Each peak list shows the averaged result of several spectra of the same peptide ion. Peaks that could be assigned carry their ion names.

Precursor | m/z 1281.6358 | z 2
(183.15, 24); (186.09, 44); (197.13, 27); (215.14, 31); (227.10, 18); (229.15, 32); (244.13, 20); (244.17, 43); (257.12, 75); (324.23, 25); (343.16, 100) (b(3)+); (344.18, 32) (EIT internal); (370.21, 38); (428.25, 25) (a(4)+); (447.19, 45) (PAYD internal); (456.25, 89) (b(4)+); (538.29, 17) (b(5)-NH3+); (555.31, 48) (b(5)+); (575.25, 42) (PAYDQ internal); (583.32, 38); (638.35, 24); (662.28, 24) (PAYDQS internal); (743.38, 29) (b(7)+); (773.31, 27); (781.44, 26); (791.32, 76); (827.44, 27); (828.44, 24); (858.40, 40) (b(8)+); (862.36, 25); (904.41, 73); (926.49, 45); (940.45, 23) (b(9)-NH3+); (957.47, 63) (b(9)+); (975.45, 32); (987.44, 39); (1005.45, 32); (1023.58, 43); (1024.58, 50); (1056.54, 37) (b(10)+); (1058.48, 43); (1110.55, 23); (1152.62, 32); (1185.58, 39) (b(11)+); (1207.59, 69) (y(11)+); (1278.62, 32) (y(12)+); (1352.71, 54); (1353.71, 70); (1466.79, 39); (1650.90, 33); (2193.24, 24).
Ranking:
1) DLNIVGMDVVEVAPAYDQSEITAL | 90%
Molecular formula: C112H180N26O40S
Backbone bonds with an ion: 10 of 23
Residues whose order the peaks leave open: D1-N3, G6-M7, P14-L24

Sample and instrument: Biological source: Escherichia coli. Fragmentation: HCD.